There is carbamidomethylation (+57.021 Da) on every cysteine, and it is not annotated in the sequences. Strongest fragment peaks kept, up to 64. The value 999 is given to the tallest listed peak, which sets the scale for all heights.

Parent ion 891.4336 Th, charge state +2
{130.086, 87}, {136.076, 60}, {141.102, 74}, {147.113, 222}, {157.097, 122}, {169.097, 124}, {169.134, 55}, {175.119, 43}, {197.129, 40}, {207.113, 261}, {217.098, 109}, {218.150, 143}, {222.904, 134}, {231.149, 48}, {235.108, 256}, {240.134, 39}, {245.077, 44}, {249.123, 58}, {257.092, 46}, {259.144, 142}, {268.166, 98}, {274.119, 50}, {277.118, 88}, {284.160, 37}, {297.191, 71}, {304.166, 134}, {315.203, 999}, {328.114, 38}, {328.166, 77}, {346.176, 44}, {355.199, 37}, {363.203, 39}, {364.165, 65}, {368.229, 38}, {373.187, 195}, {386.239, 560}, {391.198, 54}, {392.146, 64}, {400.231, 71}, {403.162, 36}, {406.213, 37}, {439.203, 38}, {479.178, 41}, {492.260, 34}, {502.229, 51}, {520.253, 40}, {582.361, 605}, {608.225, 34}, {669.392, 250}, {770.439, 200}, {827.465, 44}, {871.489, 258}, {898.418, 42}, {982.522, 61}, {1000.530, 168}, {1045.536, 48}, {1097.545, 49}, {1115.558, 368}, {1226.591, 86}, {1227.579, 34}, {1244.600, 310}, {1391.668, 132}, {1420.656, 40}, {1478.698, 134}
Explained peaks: 147.113: y1; 218.150: y2; 315.203: y3; 386.239: y4; 582.361: y6; 669.392: y7; 770.439: y8; 871.489: y9; 1000.530: y10; 1115.558: y11; 1244.600: y12; 1391.668: y13; 1478.698: y14; 157.097: b2; 304.166: b3; 391.198: b4; 130.086: y1-NH3; 297.191: y3-H2O; 368.229: y4-H2O; 982.522: y10-H2O; 492.260: y10-NH3++; 1097.545: y11-H2O; 1226.591: y12-H2O; 1227.579: y12-NH3; 373.187: b4-H2O; 520.253: b5-H2O; 363.203: a4; 141.102: AP-CO internal; 169.097: AP internal; 169.134: PV-CO internal; 197.129: PV internal; 207.113: FS-CO internal; 217.098: FS-H2O internal; 235.108: FS internal; 240.134: APA internal; 245.077: ED internal; 249.123: FE-CO internal; 268.166: PVA internal; 277.118: FE internal; 284.160: SPV internal; 355.199: SPVA internal; 392.146: FED internal; 479.178: SFED internal
Call: GVFSFEDETTSPVAPAK
Conf.: confident
Modified residues: none; Theoretical neutral mass: 1780.8519 Da; Error: +0.4 ppm; Cleavages seen: 14 of 16; Order not fixed by the main ion series: G1-V2, P12-V13

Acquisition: The sample material stems from Cajanus cajan. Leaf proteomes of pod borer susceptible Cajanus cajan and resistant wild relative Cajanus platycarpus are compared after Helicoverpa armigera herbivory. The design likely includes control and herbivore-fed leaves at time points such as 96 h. Recorded for this sample: material: leaf. Digestion: trypsin. Acquisition was done on Q Exactive HF.